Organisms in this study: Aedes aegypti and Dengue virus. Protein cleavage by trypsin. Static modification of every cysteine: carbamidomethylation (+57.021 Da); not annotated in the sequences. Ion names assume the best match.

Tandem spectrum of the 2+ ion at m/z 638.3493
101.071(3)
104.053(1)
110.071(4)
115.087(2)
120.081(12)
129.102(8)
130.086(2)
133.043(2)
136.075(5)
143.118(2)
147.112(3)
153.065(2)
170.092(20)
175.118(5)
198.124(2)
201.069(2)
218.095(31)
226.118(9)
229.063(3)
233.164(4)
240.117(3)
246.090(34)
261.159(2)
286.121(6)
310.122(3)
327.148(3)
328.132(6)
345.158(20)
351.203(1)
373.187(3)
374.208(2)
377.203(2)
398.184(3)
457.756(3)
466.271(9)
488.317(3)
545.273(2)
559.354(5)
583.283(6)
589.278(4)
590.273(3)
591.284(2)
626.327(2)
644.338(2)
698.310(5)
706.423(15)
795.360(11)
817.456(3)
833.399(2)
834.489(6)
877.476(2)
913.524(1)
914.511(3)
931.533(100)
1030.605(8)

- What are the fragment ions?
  {"175.12": "y1", "488.32": "y4", "559.35": "y5", "706.42": "y6", "931.53": "y8", "466.27": "y8^2", "1030.61": "y9", "246.09": "b2", "345.16": "b3", "817.46": "y7-NH3", "913.52": "y8-H2O", "914.51": "y8-NH3", "457.76": "y8-NH3^2", "229.06": "b2-NH3", "327.15": "b3-H2O", "328.13": "b3-NH3", "218.10": "a2", "198.12": "int PQ-CO", "226.12": "int PQ", "373.19": "int PQF", "545.27": "int PQFAT", "644.34": "int PQFATV", "101.07": "Q immonium", "104.05": "M immonium", "120.08": "F immonium"}

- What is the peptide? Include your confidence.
  NMVPQFATVLR (confident, 99%)

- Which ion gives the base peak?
  The ion observed at m/z 931.533 is y8. It represents the last 8 residues (PQFATVLR), charge 1+.

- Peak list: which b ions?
  b2 and b3.

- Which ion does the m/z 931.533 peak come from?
  Assignment for m/z 931.533: y8, i.e. the last 8 residues (PQFATVLR), charge 1+.

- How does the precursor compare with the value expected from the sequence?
  m/z (calc) = 638.3475; error = +2.8 ppm.